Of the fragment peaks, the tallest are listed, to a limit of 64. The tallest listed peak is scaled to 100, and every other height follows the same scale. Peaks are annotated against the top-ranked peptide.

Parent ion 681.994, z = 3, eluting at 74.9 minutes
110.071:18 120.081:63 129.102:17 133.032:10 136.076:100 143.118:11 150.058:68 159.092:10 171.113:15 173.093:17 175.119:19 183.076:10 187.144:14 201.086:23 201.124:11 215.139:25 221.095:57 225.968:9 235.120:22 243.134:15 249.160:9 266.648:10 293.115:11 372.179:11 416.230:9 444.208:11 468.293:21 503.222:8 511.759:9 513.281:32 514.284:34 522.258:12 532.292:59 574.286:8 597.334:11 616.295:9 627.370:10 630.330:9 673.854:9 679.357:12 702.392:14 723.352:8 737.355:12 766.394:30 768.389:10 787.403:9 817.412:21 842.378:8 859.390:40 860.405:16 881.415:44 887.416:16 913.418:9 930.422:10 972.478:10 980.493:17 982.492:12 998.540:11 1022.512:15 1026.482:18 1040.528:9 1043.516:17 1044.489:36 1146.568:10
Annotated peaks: y1 175.119 | y4 532.292 | y4^2 266.648 | y5 679.357 | y6 766.394 | y7 881.415 | y8 1044.489 | b2 215.139 | b8 887.416 | y4-CH4SO 468.293 | y4-H2O 514.284 | y6-CH4SO 702.392 | y8-H2O 1026.482 | b7-NH3 723.352 | b9-H2O 982.492 | a2 187.144 | Imm-F 120.081 | Imm-Y 136.076 | Imm-W 159.092
Best candidate: ITNGPWAM[Oxidation]LYDSFPM[Oxidation]IR (secure)
Chemical formula: C93H138N22O26S2; Precursor neutral mass: 2042.960 Da; Order not shown by the fragments: I1-T2, N3-M8, P14-I16

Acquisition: The sample is from Scophthalmus maximus. Sample details: material: liver lipid droplets; time: 48 hours post-injection; treatment: PBS injection (control). Digestion protease: trypsin. Measured on Q Exactive HF (HCD).